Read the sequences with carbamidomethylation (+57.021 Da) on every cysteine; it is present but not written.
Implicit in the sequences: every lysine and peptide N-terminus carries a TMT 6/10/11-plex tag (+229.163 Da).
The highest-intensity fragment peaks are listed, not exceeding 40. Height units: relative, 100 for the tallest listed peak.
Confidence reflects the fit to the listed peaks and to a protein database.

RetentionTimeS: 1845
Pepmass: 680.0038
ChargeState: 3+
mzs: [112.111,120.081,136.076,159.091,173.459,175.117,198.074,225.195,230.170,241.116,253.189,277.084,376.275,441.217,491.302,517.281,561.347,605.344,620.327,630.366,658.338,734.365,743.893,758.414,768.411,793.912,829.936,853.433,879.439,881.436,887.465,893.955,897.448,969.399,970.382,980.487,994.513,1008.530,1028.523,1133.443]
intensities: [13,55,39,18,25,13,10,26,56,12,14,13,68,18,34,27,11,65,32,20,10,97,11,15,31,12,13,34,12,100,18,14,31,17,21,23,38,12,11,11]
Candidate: FNENFLM[Oxidation]EYNDK
Assignment confidence: moderate
Also possible: FQDNFLM[Oxidation]EYNDK [very low]
Measured neutral mass: 2036.990 Da
Ions assigned under the best match:
376.275  y1
491.302  y2
605.344  y3
768.411  y4
897.448  y5
620.327  b3
734.365  b4
881.436  b5
994.513  b6
879.439  y5-H2O
980.487  y6-CH4SO
853.433  a5
277.084  internal M[Oxidation]E
120.081  immonium F
136.076  immonium Y
230.170  cleaved tag

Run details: Organism of origin: Arabidopsis thaliana. Digest: trypsin. The measurements used Q Exactive as the mass spectrometer and HCD for fragmentation.